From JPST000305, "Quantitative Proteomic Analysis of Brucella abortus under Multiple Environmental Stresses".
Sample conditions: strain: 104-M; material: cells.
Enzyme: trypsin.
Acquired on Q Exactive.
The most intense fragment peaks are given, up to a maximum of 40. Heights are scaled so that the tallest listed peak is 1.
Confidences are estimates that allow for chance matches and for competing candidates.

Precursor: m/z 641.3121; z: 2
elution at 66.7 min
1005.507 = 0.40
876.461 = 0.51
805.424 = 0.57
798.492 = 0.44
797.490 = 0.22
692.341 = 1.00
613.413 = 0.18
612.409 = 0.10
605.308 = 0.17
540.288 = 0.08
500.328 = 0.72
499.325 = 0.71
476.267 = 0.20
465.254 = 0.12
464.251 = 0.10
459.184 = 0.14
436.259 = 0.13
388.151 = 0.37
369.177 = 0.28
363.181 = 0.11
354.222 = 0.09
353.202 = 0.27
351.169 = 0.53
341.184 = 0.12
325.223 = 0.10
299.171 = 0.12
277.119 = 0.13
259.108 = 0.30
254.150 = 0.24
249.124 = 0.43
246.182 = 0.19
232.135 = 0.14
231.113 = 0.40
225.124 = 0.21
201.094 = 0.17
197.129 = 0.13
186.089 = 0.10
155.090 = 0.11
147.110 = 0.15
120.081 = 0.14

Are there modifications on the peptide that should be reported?
No reportable modification.

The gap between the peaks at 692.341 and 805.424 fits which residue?
The residue mass of leucine or isoleucine (L/I) is 113.084, which matches the gap of 113.083.

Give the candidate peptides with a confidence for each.
EFEALSELMGR, 0.99

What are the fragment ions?
F immonium 120.081
a2 249.124
b2-H2O 259.108
b2 277.119
y3 363.181
b3-H2O 388.151
b4-H2O 459.184
y4 476.267
y5 605.308
y6 692.341
y7 805.424
y8 876.461
y9 1005.507

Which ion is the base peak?
m/z 692.341 represents y6, namely the last 6 residues (SELMGR), charge 1+.

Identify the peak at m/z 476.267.
For m/z 476.267, the assignment is y4: the last 4 residues (LMGR), charge 1+.

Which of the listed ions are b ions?
b2.